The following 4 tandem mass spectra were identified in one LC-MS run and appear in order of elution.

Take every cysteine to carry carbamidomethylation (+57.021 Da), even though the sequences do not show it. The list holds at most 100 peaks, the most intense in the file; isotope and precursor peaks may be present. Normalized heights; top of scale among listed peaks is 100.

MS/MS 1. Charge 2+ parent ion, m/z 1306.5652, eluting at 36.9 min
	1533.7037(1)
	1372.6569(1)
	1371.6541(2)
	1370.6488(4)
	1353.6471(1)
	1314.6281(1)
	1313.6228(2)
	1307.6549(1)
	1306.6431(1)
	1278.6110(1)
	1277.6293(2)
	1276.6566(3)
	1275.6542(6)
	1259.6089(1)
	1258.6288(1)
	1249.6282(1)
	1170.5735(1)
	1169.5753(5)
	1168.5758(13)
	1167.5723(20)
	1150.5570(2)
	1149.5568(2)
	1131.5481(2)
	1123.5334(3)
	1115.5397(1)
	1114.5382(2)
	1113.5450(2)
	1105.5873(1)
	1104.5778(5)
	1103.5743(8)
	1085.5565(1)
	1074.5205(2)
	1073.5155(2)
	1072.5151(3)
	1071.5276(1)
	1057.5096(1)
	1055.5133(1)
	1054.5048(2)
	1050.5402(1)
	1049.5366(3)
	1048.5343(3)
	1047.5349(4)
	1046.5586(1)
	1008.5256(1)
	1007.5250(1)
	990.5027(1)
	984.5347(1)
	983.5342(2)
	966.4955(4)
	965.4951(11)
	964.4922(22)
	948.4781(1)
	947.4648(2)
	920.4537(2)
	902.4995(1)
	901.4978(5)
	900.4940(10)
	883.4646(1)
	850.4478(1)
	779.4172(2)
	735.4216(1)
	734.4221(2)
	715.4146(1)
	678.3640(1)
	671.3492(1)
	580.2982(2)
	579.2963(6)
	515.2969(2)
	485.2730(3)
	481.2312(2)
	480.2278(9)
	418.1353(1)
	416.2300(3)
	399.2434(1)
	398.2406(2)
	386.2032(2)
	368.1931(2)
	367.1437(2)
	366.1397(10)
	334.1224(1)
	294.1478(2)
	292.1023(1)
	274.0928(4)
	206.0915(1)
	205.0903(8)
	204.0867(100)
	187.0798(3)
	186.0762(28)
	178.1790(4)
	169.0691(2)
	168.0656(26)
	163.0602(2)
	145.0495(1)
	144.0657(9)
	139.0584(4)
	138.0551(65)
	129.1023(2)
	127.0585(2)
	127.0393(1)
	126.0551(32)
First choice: N(+1647.61)ATVVWM(+15.99)K
Confidence in the match: 0.90
Could also be: none close
Precursor mass error: +6.8 ppm; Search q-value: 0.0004
Fragment annotation:
m/z 294.1478: y2
m/z 480.2278: y3
m/z 579.2963: y4
m/z 678.3640: y5
m/z 779.4172: y6
m/z 850.4478: y7
m/z 386.2032: b4
m/z 485.2730: b5
m/z 671.3492: b6
m/z 129.1023: y1-H2O
m/z 416.2300: y3-CH4SO
m/z 515.2969: y4-CH4SO
m/z 715.4146: y6-CH4SO
m/z 368.1931: b4-H2O
m/z 138.0551: ox HexNAc fragment
m/z 144.0657: ox HexNAc fragment
m/z 168.0656: ox HexNAc-2H2O
m/z 186.0762: ox HexNAc-H2O
m/z 204.0867: ox HexNAc
m/z 366.1397: ox HexHexNAc
m/z 964.4922: Y0
m/z 1167.5723: Y1
m/z 1313.6228: Y1+Fuc
m/z 1370.6488: Y2
m/z 334.1224: int(WM(+15.99))
m/z 139.0584: ox HexNAc fragment isotope
m/z 169.0691: ox HexNAc-2H2O isotope
m/z 187.0798: ox HexNAc-H2O isotope
m/z 205.0903: ox HexNAc isotope
m/z 206.0915: ox HexNAc 2nd isotope
m/z 367.1437: ox HexHexNAc isotope
m/z 481.2312: y3 isotope
m/z 580.2982: y4 isotope
m/z 965.4951: Y0 isotope
m/z 966.4955: Y0 2nd isotope
m/z 1168.5758: Y1 isotope
m/z 1169.5753: Y1 2nd isotope
m/z 1170.5735: Y1 3rd isotope
m/z 1314.6281: Y1+Fuc isotope
m/z 1371.6541: Y2 isotope
m/z 1372.6569: Y2 2nd isotope

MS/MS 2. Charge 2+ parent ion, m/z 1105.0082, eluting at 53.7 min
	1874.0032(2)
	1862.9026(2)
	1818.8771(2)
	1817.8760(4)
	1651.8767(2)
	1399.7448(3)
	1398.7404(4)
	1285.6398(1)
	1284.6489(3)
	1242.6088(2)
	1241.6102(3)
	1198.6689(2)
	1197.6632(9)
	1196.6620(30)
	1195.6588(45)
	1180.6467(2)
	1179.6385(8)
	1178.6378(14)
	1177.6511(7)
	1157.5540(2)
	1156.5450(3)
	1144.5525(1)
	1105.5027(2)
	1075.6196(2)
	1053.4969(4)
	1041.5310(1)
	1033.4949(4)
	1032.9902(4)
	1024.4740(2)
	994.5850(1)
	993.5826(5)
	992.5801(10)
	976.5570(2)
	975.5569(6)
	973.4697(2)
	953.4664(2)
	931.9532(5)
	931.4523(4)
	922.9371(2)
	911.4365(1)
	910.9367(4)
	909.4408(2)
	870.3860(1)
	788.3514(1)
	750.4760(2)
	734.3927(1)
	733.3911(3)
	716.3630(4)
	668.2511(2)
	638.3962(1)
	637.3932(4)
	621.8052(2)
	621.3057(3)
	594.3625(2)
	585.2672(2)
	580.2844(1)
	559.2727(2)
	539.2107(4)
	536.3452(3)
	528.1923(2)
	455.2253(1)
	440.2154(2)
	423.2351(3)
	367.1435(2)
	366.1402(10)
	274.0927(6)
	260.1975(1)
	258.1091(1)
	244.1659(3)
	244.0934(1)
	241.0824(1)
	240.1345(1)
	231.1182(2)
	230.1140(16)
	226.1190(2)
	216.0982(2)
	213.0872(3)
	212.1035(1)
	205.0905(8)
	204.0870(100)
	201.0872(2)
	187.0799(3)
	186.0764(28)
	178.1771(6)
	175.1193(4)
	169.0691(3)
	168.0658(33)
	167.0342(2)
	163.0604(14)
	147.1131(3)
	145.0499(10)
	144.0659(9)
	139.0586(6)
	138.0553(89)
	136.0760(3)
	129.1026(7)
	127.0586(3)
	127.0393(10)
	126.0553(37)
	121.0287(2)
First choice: QNITYLLK, glycosylated (about 1216 Da of glycan, composition uncertain)
Confidence in the match: 0.90
Could also be: none close
Fragment annotation:
m/z 147.1131: y1
m/z 260.1975: y2
m/z 536.3452: y4
m/z 637.3932: y5
m/z 750.4760: y6
m/z 733.3911: b6
m/z 129.1026: y1-H2O
m/z 440.2154: b4-NH3
m/z 716.3630: b6-NH3
m/z 138.0553: ox HexNAc fragment
m/z 144.0659: ox HexNAc fragment
m/z 168.0658: ox HexNAc-2H2O
m/z 186.0764: ox HexNAc-H2O
m/z 204.0870: ox HexNAc
m/z 366.1402: ox HexHexNAc
m/z 528.1923: ox Hex2HexNAc
m/z 992.5801: Y0
m/z 1195.6588: Y1
m/z 1398.7404: Y2
m/z 136.0760: Y immonium
m/z 139.0586: ox HexNAc fragment isotope
m/z 169.0691: ox HexNAc-2H2O isotope
m/z 187.0799: ox HexNAc-H2O isotope
m/z 205.0905: ox HexNAc isotope
m/z 367.1435: ox HexHexNAc isotope
m/z 638.3962: y5 isotope
m/z 734.3927: b6 isotope
m/z 993.5826: Y0 isotope
m/z 994.5850: Y0 2nd isotope
m/z 1196.6620: Y1 isotope
m/z 1197.6632: Y1 2nd isotope
m/z 1198.6689: Y1 3rd isotope
m/z 1399.7448: Y2 isotope

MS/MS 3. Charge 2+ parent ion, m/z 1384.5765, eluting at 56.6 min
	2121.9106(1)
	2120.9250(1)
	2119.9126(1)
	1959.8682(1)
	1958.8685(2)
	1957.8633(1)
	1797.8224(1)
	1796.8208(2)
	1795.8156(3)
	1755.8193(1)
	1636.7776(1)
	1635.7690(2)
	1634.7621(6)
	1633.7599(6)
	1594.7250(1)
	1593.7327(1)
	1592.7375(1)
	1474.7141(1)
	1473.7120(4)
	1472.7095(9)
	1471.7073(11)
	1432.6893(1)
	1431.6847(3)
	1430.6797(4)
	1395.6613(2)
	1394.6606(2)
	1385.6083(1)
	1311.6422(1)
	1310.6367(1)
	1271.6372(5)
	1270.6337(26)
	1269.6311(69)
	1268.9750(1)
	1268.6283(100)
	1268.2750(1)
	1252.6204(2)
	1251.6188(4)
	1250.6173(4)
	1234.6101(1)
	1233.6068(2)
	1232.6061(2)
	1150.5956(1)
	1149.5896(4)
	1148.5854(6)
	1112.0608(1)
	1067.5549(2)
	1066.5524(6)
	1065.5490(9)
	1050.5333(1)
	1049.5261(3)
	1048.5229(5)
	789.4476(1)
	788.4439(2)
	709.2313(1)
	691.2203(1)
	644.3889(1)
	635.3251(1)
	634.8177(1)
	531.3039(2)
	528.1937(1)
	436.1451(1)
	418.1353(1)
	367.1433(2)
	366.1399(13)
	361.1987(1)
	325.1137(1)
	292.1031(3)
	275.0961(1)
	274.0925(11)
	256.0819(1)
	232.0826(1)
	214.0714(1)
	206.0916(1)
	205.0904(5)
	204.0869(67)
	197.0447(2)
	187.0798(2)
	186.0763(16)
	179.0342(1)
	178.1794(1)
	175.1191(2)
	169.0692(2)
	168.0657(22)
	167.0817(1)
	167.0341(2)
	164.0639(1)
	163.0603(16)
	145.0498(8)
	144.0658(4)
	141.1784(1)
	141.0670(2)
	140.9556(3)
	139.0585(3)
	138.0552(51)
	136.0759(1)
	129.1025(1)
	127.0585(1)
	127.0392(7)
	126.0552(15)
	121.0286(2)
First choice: YNGSLGLWR, glycosylated (about 1703 Da of glycan, composition uncertain)
Confidence in the match: 0.90
Could also be: none close
Fragment annotation:
m/z 175.1191: y1
m/z 361.1987: y2
m/z 531.3039: y4
m/z 788.4439: y7
m/z 138.0552: ox HexNAc fragment
m/z 144.0658: ox HexNAc fragment
m/z 168.0657: ox HexNAc-2H2O
m/z 186.0763: ox HexNAc-H2O
m/z 204.0869: ox HexNAc
m/z 366.1399: ox HexHexNAc
m/z 528.1937: ox Hex2HexNAc
m/z 1065.5490: Y0
m/z 1268.6283: Y1
m/z 1471.7073: Y2
m/z 1633.7599: Y3
m/z 1795.8156: Y4
m/z 1957.8633: Y5
m/z 139.0585: ox HexNAc fragment isotope
m/z 169.0692: ox HexNAc-2H2O isotope
m/z 187.0798: ox HexNAc-H2O isotope
m/z 205.0904: ox HexNAc isotope
m/z 206.0916: ox HexNAc 2nd isotope
m/z 367.1433: ox HexHexNAc isotope
m/z 789.4476: y7 isotope
m/z 1066.5524: Y0 isotope
m/z 1067.5549: Y0 2nd isotope
m/z 1269.6311: Y1 isotope
m/z 1270.6337: Y1 2nd isotope
m/z 1271.6372: Y1 3rd isotope
m/z 1472.7095: Y2 isotope
m/z 1473.7120: Y2 2nd isotope
m/z 1474.7141: Y2 3rd isotope
m/z 1634.7621: Y3 isotope
m/z 1635.7690: Y3 2nd isotope
m/z 1636.7776: Y3 3rd isotope
m/z 1796.8208: Y4 isotope
m/z 1797.8224: Y4 2nd isotope
m/z 1958.8685: Y5 isotope
m/z 1959.8682: Y5 2nd isotope

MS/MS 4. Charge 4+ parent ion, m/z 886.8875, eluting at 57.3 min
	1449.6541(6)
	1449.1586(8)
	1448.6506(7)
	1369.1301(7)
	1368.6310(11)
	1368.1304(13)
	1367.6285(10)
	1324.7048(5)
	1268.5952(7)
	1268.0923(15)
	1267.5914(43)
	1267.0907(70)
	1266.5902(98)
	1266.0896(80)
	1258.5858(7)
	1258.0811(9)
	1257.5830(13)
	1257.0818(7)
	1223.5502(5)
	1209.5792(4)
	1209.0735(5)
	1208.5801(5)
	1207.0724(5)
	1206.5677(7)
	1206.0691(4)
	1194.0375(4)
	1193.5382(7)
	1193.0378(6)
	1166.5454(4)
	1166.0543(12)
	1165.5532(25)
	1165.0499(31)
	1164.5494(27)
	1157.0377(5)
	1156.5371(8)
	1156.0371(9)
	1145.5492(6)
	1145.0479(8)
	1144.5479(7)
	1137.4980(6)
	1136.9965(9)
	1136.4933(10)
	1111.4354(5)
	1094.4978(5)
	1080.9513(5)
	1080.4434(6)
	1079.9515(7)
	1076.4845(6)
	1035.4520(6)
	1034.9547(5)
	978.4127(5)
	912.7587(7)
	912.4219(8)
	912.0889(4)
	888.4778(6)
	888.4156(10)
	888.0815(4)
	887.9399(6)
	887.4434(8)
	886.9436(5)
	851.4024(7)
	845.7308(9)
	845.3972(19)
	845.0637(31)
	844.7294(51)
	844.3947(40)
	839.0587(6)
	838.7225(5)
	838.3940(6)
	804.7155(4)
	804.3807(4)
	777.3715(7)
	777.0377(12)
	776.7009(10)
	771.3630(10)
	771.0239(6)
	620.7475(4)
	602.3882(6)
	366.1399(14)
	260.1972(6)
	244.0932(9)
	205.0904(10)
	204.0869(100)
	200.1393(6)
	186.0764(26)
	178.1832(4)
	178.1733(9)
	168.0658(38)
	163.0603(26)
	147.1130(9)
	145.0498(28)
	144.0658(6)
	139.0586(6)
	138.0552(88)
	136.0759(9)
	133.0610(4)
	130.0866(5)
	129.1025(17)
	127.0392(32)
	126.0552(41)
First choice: DQSEDDRQHECLN(+1216.42)VTQLLK
Confidence in the match: 0.90
Could also be: none close
Precursor mass error: +4.7 ppm; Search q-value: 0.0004; Protein's organism: Mus musculus
Fragment annotation:
m/z 147.1130: y1
m/z 260.1972: y2
m/z 602.3882: y5
m/z 244.0932: b2
m/z 1111.4354: b9
m/z 620.7475: b10++
m/z 978.4127: b16++
m/z 1034.9547: b17++
m/z 129.1025: y1-H2O
m/z 130.0866: y1-NH3
m/z 138.0552: ox HexNAc fragment
m/z 144.0658: ox HexNAc fragment
m/z 168.0658: ox HexNAc-2H2O
m/z 186.0764: ox HexNAc-H2O
m/z 204.0869: ox HexNAc
m/z 366.1399: ox HexHexNAc
m/z 776.7009: Y0+++
m/z 844.3947: Y1+++
m/z 912.0889: Y2+++
m/z 1164.5494: Y0++
m/z 1266.0896: Y1++
m/z 1367.6285: Y2++
m/z 1448.6506: Y3++
m/z 139.0586: ox HexNAc fragment isotope
m/z 205.0904: ox HexNAc isotope
m/z 777.0377: Y0+++ isotope
m/z 777.3715: Y0+++ 2nd isotope
m/z 844.7294: Y1+++ isotope
m/z 845.0637: Y1+++ 2nd isotope
m/z 845.3972: Y1+++ 3rd isotope
m/z 912.4219: Y2+++ isotope
m/z 912.7587: Y2+++ 2nd isotope
m/z 1035.4520: b17++ isotope
m/z 1165.0499: Y0++ isotope
m/z 1165.5532: Y0++ 2nd isotope
m/z 1166.0543: Y0++ 3rd isotope
m/z 1266.5902: Y1++ isotope
m/z 1267.0907: Y1++ 2nd isotope
m/z 1267.5914: Y1++ 3rd isotope
m/z 1368.1304: Y2++ isotope
m/z 1368.6310: Y2++ 2nd isotope
m/z 1369.1301: Y2++ 3rd isotope
m/z 1449.1586: Y3++ isotope
m/z 1449.6541: Y3++ 2nd isotope

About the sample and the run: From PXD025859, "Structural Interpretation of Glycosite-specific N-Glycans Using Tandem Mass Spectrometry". Digestion of the proteins employed trypsin. Which instrument and fragmentation? Orbitrap Fusion Lumos and HCD.